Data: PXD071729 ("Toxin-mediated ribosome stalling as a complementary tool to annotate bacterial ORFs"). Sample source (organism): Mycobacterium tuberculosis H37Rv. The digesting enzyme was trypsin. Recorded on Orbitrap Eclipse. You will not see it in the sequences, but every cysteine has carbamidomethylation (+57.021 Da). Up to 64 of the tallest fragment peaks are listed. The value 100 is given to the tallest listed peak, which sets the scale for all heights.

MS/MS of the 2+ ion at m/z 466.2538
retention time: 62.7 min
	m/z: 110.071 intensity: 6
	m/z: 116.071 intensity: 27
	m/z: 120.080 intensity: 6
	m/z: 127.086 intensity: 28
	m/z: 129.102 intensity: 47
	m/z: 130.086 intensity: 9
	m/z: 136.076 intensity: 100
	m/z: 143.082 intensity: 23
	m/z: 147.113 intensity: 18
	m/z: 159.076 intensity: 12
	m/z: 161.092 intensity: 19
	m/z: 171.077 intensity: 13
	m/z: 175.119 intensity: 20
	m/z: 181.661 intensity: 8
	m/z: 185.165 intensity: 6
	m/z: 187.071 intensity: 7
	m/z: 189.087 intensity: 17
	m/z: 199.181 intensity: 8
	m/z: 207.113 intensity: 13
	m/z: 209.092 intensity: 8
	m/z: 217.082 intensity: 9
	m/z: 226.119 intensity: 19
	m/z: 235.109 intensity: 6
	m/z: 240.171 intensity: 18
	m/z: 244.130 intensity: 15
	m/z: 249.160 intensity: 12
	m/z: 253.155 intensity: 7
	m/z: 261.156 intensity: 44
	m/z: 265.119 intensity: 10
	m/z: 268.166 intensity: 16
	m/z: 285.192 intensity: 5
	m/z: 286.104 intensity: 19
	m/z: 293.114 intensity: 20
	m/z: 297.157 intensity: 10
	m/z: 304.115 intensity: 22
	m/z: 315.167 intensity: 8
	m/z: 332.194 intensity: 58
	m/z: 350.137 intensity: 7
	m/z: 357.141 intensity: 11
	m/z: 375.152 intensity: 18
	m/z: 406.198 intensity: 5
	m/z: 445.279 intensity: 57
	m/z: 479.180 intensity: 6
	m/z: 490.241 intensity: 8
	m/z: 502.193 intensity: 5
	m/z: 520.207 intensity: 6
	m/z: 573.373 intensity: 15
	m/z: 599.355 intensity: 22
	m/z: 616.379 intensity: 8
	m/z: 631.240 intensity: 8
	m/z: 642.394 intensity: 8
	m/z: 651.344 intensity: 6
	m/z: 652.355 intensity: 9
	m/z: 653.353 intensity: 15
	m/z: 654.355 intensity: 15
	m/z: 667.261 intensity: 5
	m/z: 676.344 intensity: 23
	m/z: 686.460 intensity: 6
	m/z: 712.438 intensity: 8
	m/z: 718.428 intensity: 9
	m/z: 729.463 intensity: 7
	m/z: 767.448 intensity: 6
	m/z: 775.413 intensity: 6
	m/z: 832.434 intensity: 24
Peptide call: VGVSVWER [90%]
Modifications: none
Monoisotopic mass: 930.4923 Da
Explained intensity: 13%
Backbone bonds with an ion: 5 of 7
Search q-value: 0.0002
Protein match: Conserved protein (Rv2991, O53240)
Measured neutral mass: 930.493 Da
Order not shown by the fragments: S4-V5, W6-E7
Fragment ions:
	m/z: 110.071 intensity: 6 id: ?
	m/z: 116.071 intensity: 27 id: ?
	m/z: 120.080 intensity: 6 id: ?
	m/z: 127.086 intensity: 28 id: ?
	m/z: 129.102 intensity: 47 id: a2
	m/z: 130.086 intensity: 9 id: ?
	m/z: 136.076 intensity: 100 id: ?
	m/z: 143.082 intensity: 23 id: ?
	m/z: 147.113 intensity: 18 id: ?
	m/z: 159.076 intensity: 12 id: ?
	m/z: 161.092 intensity: 19 id: ?
	m/z: 171.077 intensity: 13 id: ?
	m/z: 175.119 intensity: 20 id: y1
	m/z: 181.661 intensity: 8 id: ?
	m/z: 185.165 intensity: 6 id: ?
	m/z: 187.071 intensity: 7 id: ?
	m/z: 189.087 intensity: 17 id: ?
	m/z: 199.181 intensity: 8 id: ?
	m/z: 207.113 intensity: 13 id: ?
	m/z: 209.092 intensity: 8 id: ?
	m/z: 217.082 intensity: 9 id: ?
	m/z: 226.119 intensity: 19 id: ?
	m/z: 235.109 intensity: 6 id: ?
	m/z: 240.171 intensity: 18 id: ?
	m/z: 244.130 intensity: 15 id: ?
	m/z: 249.160 intensity: 12 id: ?
	m/z: 253.155 intensity: 7 id: ?
	m/z: 261.156 intensity: 44 id: ?
	m/z: 265.119 intensity: 10 id: ?
	m/z: 268.166 intensity: 16 id: ?
	m/z: 285.192 intensity: 5 id: ?
	m/z: 286.104 intensity: 19 id: ?
	m/z: 293.114 intensity: 20 id: ?
	m/z: 297.157 intensity: 10 id: ?
	m/z: 304.115 intensity: 22 id: ?
	m/z: 315.167 intensity: 8 id: ?
	m/z: 332.194 intensity: 58 id: ?
	m/z: 350.137 intensity: 7 id: ?
	m/z: 357.141 intensity: 11 id: ?
	m/z: 375.152 intensity: 18 id: ?
	m/z: 406.198 intensity: 5 id: ?
	m/z: 445.279 intensity: 57 id: ?
	m/z: 479.180 intensity: 6 id: ?
	m/z: 490.241 intensity: 8 id: y3
	m/z: 502.193 intensity: 5 id: ?
	m/z: 520.207 intensity: 6 id: ?
	m/z: 573.373 intensity: 15 id: ?
	m/z: 599.355 intensity: 22 id: ?
	m/z: 616.379 intensity: 8 id: ?
	m/z: 631.240 intensity: 8 id: ?
	m/z: 642.394 intensity: 8 id: ?
	m/z: 651.344 intensity: 6 id: ?
	m/z: 652.355 intensity: 9 id: ?
	m/z: 653.353 intensity: 15 id: ?
	m/z: 654.355 intensity: 15 id: ?
	m/z: 667.261 intensity: 5 id: ?
	m/z: 676.344 intensity: 23 id: y5
	m/z: 686.460 intensity: 6 id: ?
	m/z: 712.438 intensity: 8 id: ?
	m/z: 718.428 intensity: 9 id: ?
	m/z: 729.463 intensity: 7 id: ?
	m/z: 767.448 intensity: 6 id: ?
	m/z: 775.413 intensity: 6 id: y6
	m/z: 832.434 intensity: 24 id: y7